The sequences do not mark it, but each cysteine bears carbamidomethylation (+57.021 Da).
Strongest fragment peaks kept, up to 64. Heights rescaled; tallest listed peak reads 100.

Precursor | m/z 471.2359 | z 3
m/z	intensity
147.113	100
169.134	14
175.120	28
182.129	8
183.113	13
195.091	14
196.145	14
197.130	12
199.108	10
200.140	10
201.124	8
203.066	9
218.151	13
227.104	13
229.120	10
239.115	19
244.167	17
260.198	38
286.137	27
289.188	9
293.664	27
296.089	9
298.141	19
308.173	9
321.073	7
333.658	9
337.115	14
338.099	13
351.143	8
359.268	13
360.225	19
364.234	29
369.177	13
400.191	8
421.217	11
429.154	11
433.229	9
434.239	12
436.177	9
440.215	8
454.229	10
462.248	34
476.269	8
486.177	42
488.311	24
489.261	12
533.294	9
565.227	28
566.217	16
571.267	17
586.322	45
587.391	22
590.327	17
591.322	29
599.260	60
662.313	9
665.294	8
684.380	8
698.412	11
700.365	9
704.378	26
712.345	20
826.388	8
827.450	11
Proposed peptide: M(diox)QHGLINPEAAAK
Estimated probability: 85%
Modified residues: dioxidation on M1
Calculated monoisotopic mass: 1410.6925 Da
Precursor error: -4.7 ppm
Backbone bonds with an ion: 10 of 12
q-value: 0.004
Organism: Bombyx mori
Observed mass: 1410.686 Da
Residues the ladder does not order: M1-H3
Peak annotations: 147.113 [y1], 200.140 [y2-18], 201.124 [y2-17], 218.151 [y2], 289.188 [y3], 293.664 [y6^2], 298.141 [internal PEA], 308.173 [internal HGL], 360.225 [y4], 369.177 [internal PEAA], 429.154 [b3], 440.215 [internal PEAAA], 454.229 [internal INPE], 486.177 [b4], 489.261 [y5], 571.267 [a5], 586.322 [y6], 599.260 [b5], 700.365 [y7], 712.345 [b6], 826.388 [b7]

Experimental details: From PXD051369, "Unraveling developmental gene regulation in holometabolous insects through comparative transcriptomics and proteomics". The sample derives from Bombyx mori. Proteolytic enzyme: trypsin. Precursors were fragmented using HCD; instrument: Orbitrap Exploris 480.